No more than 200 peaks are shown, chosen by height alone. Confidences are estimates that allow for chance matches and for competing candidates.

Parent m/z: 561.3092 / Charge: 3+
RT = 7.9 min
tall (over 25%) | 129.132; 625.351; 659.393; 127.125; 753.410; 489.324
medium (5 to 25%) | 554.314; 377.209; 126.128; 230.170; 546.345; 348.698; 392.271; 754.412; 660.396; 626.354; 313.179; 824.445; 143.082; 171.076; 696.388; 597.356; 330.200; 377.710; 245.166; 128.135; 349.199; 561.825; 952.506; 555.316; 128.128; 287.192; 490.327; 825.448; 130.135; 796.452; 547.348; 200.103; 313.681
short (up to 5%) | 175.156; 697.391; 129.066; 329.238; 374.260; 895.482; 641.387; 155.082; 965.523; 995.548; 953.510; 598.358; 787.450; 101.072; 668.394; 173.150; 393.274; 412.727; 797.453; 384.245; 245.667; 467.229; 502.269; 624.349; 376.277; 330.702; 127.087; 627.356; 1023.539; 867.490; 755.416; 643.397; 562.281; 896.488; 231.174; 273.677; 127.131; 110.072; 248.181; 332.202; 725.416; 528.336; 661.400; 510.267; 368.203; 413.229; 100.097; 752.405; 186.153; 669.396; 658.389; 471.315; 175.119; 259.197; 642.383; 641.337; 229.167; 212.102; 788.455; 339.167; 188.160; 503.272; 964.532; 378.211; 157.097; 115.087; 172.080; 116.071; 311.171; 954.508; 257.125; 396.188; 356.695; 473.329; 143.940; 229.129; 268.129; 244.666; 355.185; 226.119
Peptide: [TMT6plex]-GPP[Oxidation]GAAGAAGAP[Oxidation]GP[Oxidation]K[TMT6plex] 75%; or something else 25%
Peak identities: 376.277 y1+, 489.324 y2+, 245.166 y2++, 546.345 y3+, 273.677 y3++, 659.393 y4+, 330.200 y4++, 787.450 y6+, 287.192 b1+, 384.245 b2+, 554.314 b4+, 625.351 b5+, 696.388 b6+, 753.410 b7+, 824.445 b8+, 895.482 b9+, 952.506 b10+, 1023.539 b11+, 471.315 y2-H2O+, 528.336 y3-H2O+, 641.387 y4-H2O+, 641.337 y13-NH3++, 259.197 a1+, 597.356 a5+, 668.394 a6+, 725.416 a7+, 796.452 a8+, 867.490 a9+, 995.548 a11+, 101.072 internal GA-CO, 115.087 internal AA-CO, 129.066 internal GA, 143.082 internal AA, 171.076 internal P[Oxidation]G, 200.103 internal GAA, 257.125 internal GAAG, 268.129 internal PP[Oxidation]G, 339.167 internal PP[Oxidation]GA, 467.229 internal PP[Oxidation]GAAG, 230.170 intact tag, 126.128 tag reporter, 127.125 tag reporter, 127.131 tag reporter, 128.128 tag reporter, 128.135 tag reporter, 129.132 tag reporter, 130.135 tag reporter, 172.080 internal P[Oxidation]G M+1, 231.174 intact tag M+1, 245.667 y2++ M+1, 330.702 y4++ M+1, 490.327 y2+ M+1, 547.348 y3+ M+1, 555.316 b4+ M+1, 598.358 a5+ M+1, 626.354 b5+ M+1, 627.356 b5+ M+2, 660.396 y4+ M+1, 661.400 y4+ M+2, 669.396 a6+ M+1, 697.391 b6+ M+1, 754.412 b7+ M+1, 755.416 b7+ M+2, 788.455 y6+ M+1, 797.453 a8+ M+1, 825.448 b8+ M+1, 896.488 b9+ M+1, 953.510 b10+ M+1, 954.508 b10+ M+2

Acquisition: Taxon: Danio rerio. Sample details: material: testis; time: 21 days exposure. Proteolytic enzyme: trypsin. The instrument in this experiment was Q Exactive.